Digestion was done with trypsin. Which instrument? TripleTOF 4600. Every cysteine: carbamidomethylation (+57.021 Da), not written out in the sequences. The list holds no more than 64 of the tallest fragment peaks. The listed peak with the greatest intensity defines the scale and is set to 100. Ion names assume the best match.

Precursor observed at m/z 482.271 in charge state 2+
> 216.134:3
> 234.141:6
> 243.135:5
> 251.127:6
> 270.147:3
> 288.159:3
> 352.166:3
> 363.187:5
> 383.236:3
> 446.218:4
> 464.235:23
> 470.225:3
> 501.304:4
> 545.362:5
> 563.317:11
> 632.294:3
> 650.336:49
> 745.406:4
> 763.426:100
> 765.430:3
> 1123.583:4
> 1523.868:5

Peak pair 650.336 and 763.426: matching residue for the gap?
That is a gap of 113.090, so it matches leucine or isoleucine (L/I) (residue mass 113.084).

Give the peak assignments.
234.141 is y2; 363.187 is y3; 464.235 is y4; 650.336 is y6; 763.426 is y7; 216.134 is y2-H2O; 745.406 is y7-H2O

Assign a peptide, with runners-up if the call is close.
TVISVTESK - 99%

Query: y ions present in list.
y2, y3, y4, y6 and y7.

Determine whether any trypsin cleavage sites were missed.
The peptide contains none.

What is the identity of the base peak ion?
What appears at m/z 763.426 is y7, namely the last 7 residues (ISVTESK), charge 1+.

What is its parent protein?
NAD(P)H oxidoreductase RTN4IP1, mitochondrial (rtn4ip1.L, A1L2M2), residues 393 to 401; the same sequence is also encoded elsewhere (other genes: 1).